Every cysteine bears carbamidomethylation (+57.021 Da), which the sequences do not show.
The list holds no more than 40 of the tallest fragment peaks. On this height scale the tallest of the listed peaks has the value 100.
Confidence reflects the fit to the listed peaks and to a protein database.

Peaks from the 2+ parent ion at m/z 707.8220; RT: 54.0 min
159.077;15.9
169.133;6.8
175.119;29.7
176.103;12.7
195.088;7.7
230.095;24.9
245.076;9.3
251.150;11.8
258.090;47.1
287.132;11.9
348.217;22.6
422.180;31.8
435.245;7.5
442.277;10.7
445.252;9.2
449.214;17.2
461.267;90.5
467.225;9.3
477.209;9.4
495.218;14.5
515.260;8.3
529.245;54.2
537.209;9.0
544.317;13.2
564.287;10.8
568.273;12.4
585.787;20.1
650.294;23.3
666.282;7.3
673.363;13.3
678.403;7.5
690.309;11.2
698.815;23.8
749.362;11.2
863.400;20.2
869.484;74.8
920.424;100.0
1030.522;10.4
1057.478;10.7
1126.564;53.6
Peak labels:
- y1, 175.119
- y3, 422.180
- y4, 537.209
- y5, 650.294
- y6, 749.362
- y7, 863.400
- y8, 920.424
- y9, 1057.478
- y9++, 529.245
- y10++, 585.787
- b2, 245.076
- b4, 495.218
- b6, 666.282
- b4-H2O, 477.209
- a4, 467.225
- parent-H2O++, 698.815
- int. HG, 195.088
- int. LH, 251.150
Putative peptide: EDLHGNVLDCSR (0.99)
Modifications: only the fixed ones
Theoretical neutral mass: 1413.6307 Da
Share of listed intensity explained: 45%
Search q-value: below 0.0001
Species: Ruegeria pomeroyi
Order not fixed by the main ion series: E1-D2, C10-S11
Likely co-fragmented peptide: TGQPCPVEVAAQR (2+), giving b2 159.077, b3 287.132, y4 445.252, y5 544.317, y6 673.363, y8 869.484, y10 1126.564

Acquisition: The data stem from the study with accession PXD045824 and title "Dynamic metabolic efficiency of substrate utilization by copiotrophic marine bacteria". Species listed for the study: Alteromonas macleodii and Ruegeria pomeroyi DSS-3. Sample details: strain: DSS-3; material: cells; medium: acetate. The enzyme used for digestion was trypsin. The mass spectrometer was Orbitrap Fusion.